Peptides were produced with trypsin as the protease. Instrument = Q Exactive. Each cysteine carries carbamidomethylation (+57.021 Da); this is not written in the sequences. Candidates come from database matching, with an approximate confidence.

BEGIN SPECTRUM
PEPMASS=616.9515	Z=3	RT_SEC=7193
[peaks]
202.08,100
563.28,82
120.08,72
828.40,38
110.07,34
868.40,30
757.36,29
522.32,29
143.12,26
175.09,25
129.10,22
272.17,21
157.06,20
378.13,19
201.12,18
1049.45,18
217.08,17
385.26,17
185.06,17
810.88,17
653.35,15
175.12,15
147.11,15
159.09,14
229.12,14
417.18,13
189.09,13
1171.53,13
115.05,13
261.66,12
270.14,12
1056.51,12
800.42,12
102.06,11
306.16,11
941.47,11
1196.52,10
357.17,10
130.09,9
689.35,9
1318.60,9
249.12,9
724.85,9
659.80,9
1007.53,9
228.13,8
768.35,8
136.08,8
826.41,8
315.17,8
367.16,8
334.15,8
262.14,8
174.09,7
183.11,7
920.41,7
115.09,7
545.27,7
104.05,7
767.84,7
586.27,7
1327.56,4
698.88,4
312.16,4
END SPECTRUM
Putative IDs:
1) SNLSEFDDLAGHPGFDK - 0.99
Bond coverage: 11 of 16 | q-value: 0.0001 | Measured neutral mass: 1847.833 Da
Peaks accounted for:
ion	m/z
imm. E	102.06
imm. H	110.07
imm. F	120.08
y1-H2O	129.10
y1-NH3	130.09
y1	147.11
a2	174.09
LS-H2O internal	183.11
b2-NH3	185.06
SE-CO internal	189.09
LS internal	201.12
b2	202.08
SE internal	217.08
NL internal	228.13
y2	262.14
b3	315.17
DLAG internal	357.17
FDD internal	378.13
PGFD internal	417.18
y5-H2O	545.27
y5	563.28
y11++	586.27
y12++	659.80
y7	757.36
y14++	767.84
y14++ isotope	768.35
y8	828.40
y9	941.47
y10	1056.51
y11	1171.53
y12	1318.60
Probable second peptide in the scan: IDGDREYAEFMHLPR, 3+, precursor 616.96. Ions: y1 175.12, b2 229.12, y2 272.17, y3 385.26, y4 522.32, y5 653.35, y6 800.42, b8 920.41, b9 1049.45, b10 1196.52, b11 1327.56